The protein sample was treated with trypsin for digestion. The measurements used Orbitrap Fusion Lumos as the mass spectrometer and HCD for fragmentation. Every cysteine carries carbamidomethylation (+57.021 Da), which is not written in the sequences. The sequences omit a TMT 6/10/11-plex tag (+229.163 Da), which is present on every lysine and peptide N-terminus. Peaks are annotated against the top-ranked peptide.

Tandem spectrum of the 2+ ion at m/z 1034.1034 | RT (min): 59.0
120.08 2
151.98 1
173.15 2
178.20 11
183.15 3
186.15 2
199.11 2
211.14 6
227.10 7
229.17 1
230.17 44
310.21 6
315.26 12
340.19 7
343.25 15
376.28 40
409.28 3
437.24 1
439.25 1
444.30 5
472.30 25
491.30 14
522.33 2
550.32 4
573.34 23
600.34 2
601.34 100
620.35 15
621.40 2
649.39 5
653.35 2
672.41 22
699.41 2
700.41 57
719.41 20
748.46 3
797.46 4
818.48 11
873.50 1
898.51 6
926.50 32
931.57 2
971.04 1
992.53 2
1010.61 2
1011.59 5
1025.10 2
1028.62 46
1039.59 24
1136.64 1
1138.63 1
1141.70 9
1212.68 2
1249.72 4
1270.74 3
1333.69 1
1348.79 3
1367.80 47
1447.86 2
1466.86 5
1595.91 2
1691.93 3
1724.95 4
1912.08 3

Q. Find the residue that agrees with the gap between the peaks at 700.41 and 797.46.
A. Difference 97.05, in line with proline (P) (residue mass 97.05).

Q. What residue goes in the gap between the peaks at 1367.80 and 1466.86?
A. Spacing 99.06 -> valine (V), residue mass 99.07.

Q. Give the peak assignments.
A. internal LP-CO = 183.15, internal PE-CO = 199.11, internal LP = 211.14, internal PE = 227.10, cleaved tag = 230.17, internal PLV = 310.21, a1 = 315.26, internal PEL = 340.19, b1 = 343.25, y1 = 376.28, internal PLVV = 409.28, internal PELP = 437.24, internal VPEL = 439.25, a2 = 444.30, b2 = 472.30, y2 = 491.30, internal PELPL = 550.32, a3 = 573.34, b3 = 601.34, y3 = 620.35, internal PELPLV = 649.39, internal PLVVED = 653.35, a4 = 672.41, b4 = 700.41, y4 = 719.41, b5 = 797.46, y5 = 818.48, a6 = 898.51, b6 = 926.50, y6 = 931.57, y7-H2O = 1010.61, y7-NH3 = 1011.59, precursor-H2O++ = 1025.10, y7 = 1028.62, b7 = 1039.59, b8 = 1136.64, y8 = 1141.70, b9 = 1249.72, y9 = 1270.74, b10 = 1348.79, y10 = 1367.80, b11 = 1447.86, y11 = 1466.86, y12 = 1595.91, b13 = 1691.93, y13 = 1724.95

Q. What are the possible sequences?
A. IEEVPELPLVVEDK
How sure: confident, 99%
Also possible: -

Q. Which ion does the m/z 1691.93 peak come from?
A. Peak m/z 1691.93 -> b13: the first 13 residues (IEEVPELPLVVED), charge 1+.

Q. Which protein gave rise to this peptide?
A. Large ribosomal subunit protein uL4 (Rpl4, Q9D8E6), residues 144 to 157.

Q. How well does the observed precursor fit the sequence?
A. Taking 1034.1031 as the calculated m/z, the error equals +0.3 ppm.

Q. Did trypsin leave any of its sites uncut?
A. No missed sites.